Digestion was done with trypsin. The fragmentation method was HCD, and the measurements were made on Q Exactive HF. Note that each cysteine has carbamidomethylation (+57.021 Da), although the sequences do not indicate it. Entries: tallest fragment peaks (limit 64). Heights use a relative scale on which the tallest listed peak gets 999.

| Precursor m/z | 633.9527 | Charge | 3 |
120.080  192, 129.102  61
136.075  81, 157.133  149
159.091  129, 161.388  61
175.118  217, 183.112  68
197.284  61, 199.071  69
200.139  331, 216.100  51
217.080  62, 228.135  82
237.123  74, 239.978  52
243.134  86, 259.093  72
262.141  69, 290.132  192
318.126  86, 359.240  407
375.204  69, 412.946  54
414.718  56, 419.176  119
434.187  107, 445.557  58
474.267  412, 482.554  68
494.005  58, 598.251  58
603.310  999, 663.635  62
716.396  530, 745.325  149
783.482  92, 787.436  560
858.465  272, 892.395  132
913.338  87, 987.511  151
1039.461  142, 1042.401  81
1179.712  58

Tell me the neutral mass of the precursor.
First m/z − 1.00728, then × 3: 1898.836 Da.

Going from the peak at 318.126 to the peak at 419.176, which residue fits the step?
The gap comes to 101.050. The residue that fits is threonine (T), residue mass 101.048.

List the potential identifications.
MWTYDSEEAAIEDALR
Estimated confidence: almost certain, 99%

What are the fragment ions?
136.075 immonium Y, 159.091 immonium W, 175.118 y1, 243.134 internal IE, 259.093 internal EE, 290.132 a2, 318.126 b2, 359.240 y3, 419.176 b3, 474.267 y4, 603.310 y5, 716.396 y6, 787.436 y7, 858.465 y8, 913.338 b7, 987.511 y9

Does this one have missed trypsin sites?
Missed cleavages: none.

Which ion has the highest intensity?
m/z 603.310 corresponds to y5, i.e. the last 5 residues (EDALR), charge 1+.